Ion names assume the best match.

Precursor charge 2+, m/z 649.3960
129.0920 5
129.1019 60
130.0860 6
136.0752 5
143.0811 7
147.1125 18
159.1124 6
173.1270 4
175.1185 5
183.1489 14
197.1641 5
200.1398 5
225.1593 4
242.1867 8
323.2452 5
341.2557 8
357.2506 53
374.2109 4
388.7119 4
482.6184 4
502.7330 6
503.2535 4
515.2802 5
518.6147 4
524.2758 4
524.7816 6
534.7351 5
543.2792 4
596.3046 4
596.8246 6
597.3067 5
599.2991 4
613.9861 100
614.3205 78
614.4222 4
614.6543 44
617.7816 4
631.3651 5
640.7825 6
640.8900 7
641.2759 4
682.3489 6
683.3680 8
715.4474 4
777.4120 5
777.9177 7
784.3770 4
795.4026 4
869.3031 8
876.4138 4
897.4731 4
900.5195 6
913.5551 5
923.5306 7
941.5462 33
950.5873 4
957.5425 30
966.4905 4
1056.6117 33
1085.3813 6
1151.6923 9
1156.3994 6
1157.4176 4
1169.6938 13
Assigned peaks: y1-H2O = 129.1019; y1-NH3 = 130.0860; y1 = 147.1125; b2-NH3 = 225.1593; b2 = 242.1867; b3-H2O = 323.2452; b3 = 341.2557; y3 = 357.2506; p-NH3 2+ = 640.8900; y7 = 715.4474; y9 = 900.5195; a10 = 913.5551; b10-H2O = 923.5306; b10 = 941.5462; y10 = 957.5425; y11 = 1056.6117; b12 = 1151.6923; y12 = 1169.6938
Assignment: KLVGGQASSIPLK - near certain, 99%
Formula: C58H104N16O17
Intensity explained: 41%
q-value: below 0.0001
Protein: Protein translocase subunit SecY (secY, C0CVG7)
Residues: 250-262
Protein's organism: [Clostridium] asparagiforme
Order taken from the database: G5-Q6, A7-I10, P11-L12

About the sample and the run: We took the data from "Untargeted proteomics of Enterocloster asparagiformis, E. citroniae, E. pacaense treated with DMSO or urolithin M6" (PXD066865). Experimental condition: material: cell lysate; treatment: vehicle (DMSO); time: 4 h. The proteins underwent trypsin digestion. The experiment used Orbitrap Fusion as its mass spectrometer.